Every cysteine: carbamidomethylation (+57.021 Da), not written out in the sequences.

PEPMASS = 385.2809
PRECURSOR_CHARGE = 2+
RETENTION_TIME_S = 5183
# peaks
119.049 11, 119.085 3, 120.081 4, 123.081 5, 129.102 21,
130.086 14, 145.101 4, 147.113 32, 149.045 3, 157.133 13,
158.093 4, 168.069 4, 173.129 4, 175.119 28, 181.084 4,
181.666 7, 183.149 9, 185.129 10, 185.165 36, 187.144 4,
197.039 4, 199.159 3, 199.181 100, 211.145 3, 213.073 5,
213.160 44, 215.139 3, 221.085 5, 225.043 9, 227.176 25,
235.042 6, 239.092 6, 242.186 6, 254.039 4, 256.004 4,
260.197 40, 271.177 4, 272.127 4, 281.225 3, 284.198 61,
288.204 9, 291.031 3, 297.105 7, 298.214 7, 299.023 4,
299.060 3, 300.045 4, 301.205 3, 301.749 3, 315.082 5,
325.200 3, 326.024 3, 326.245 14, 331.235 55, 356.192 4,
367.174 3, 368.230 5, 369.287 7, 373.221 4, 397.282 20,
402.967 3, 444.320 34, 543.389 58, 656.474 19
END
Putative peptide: LLVIALK, almost certain, 99%
PTMs: none
Share of listed intensity explained: 72%
Backbone bonds with an ion: 6 of 6
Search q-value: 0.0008
From protein: Dihydrolipoyllysine-residue acyltransferase component of branched-chain alpha-ketoacid dehydrogenase complex (bkdC, O06159)
Residues: 225-231
Assignments: 147.113 = y1 | 260.197 = y2 | 331.235 = y3 | 444.320 = y4 | 543.389 = y5 | 656.474 = y6 | 227.176 = b2 | 326.245 = b3 | 129.102 = y1-H2O | 130.086 = y1-NH3 | 242.186 = y2-H2O | 199.181 = a2 | 157.133 = IA-CO internal | 185.129 = IA internal | 185.165 = LV-CO internal | 213.160 = LV internal | 284.198 = VIA internal | 298.214 = IAL internal | 397.282 = LVIA internal

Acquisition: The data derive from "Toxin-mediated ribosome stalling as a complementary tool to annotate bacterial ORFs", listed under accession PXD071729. Sample species: Mycobacterium tuberculosis H37Rv. Protease for the digest: trypsin. The experiment used Orbitrap Eclipse as its mass spectrometer.